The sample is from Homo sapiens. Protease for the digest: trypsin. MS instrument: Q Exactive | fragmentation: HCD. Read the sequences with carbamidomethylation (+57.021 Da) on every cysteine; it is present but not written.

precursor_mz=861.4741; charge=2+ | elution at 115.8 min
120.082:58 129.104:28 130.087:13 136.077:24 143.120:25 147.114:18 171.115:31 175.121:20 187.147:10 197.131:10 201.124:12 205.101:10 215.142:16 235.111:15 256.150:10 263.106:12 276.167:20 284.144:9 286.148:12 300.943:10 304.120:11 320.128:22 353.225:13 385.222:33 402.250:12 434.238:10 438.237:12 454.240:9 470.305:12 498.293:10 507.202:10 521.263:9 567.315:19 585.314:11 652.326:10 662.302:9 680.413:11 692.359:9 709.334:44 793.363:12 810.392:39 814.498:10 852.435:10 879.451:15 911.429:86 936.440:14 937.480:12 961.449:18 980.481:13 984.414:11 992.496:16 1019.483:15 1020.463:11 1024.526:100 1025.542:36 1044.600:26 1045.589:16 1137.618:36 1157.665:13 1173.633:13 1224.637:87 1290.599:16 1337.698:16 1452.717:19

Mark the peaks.
a2 143.120
b2 171.115
y1 175.121
internal LT-CO 187.147
internal LT-H2O 197.131
internal IS 201.124
internal LT 215.142
y4 434.238
b5 498.293
y5 521.263
b6-H2O 567.315
b6 585.314
y7 709.334
y8-NH3 793.363
y8 810.392
y9 911.429
y10 1024.526
y12 1224.637
y13 1337.698
y14 1452.717

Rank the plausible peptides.
GIVDISILTTGMSATSR
Estimated probability: 99%

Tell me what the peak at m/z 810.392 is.
m/z 810.392, ion y8, the last 8 residues (TGMSATSR), charge 1+.